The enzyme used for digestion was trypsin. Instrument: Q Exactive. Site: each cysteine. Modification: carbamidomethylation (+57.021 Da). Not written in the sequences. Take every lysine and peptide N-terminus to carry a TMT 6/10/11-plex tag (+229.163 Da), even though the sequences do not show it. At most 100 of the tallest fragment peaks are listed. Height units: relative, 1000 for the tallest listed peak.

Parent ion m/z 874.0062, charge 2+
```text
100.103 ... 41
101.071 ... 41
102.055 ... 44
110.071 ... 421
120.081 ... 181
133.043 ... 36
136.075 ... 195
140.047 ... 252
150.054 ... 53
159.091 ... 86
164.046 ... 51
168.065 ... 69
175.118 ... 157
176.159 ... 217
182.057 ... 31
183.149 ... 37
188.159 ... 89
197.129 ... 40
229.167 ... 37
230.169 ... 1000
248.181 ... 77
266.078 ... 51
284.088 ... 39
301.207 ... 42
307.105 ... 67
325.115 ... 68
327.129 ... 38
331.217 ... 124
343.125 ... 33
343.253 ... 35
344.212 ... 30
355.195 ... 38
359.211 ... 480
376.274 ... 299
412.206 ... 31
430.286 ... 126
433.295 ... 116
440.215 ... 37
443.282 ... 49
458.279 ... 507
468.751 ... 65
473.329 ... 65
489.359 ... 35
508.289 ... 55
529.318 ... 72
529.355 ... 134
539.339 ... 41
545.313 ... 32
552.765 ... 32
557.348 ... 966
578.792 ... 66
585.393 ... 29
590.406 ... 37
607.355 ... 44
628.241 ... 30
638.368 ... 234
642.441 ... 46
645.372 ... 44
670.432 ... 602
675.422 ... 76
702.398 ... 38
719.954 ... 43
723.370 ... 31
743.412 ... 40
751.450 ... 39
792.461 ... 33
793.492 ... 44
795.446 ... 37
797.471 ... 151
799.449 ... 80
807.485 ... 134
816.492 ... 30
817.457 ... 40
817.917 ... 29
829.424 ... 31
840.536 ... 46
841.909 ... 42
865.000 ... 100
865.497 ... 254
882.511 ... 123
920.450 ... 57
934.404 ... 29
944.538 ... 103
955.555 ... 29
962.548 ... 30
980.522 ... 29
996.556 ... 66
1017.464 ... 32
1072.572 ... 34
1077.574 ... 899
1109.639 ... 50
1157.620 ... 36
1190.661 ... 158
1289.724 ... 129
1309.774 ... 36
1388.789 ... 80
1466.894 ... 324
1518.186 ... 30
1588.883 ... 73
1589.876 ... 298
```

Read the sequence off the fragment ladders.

Precursor neutral mass is 1745.998 Da (m/z 874.0062, charge state 2+).

y-ion series, C-terminus onward, starting at 19.018 (water plus a proton):
y(n) 638.368: +619.350 = residues left unassigned
y(n) 751.450: +113.082 = L/I
y(n) 865.497: +114.047 = N
y(n) 980.522: +115.025 = D
y(n) 1077.574: +97.052 = P
y(n) 1190.661: +113.087 = L/I
y(n) 1289.724: +99.063 = V
y(n) 1388.789: +99.065 = V
Subtracting the last y ion from MH+: 358.22 = E with the terminal +229.16

b ladder, read from the N-terminal end, beginning with a proton (1.007):
b1 359.211: +358.204 = E with the terminal +229.16
b2 458.279: +99.068 = V
b3 557.348: +99.069 = V
b4 670.432: +113.084 = L/I
b6 882.511: +212.079 = a mass that would fit D + P
b7 996.556: +114.045 = N
b8 1109.639: +113.083 = L/I
b9 1466.894: +357.255 = K(+229.16)
Step from the final b ion to the whole peptide (MH+ - H2O): 262.10 = a mass that would fit D + F, or M + M

The steps fix EVVLPDNLK{262.10}, where a mass stands for residues that they leave open. I and L are not distinguished.

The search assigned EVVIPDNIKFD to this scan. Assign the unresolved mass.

262.10: FD, 262.095 by calculation
The peptide's calculated mass is 1745.997 Da.

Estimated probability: 99%
Fragment matches:
638.37 y3
751.45 y4
865.50 y5
980.52 y6
1077.57 y7
1190.66 y8
1289.72 y9
645.37 y9^2+
1388.79 y10
359.21 b1
458.28 b2
557.35 b3
670.43 b4
882.51 b6
996.56 b7
1109.64 b8
1466.89 b9
807.49 b10^2+
539.34 b3-18
331.22 a1
430.29 a2
529.36 a3
642.44 a4
865.00 prec-18^2+
327.13 internal-PDN
440.22 internal-IPDN
585.39 internal-NIK
797.47 internal-PDNIK
944.54 internal-PDNIKF
102.06 imm(E)
120.08 imm(F)
230.17 tag ion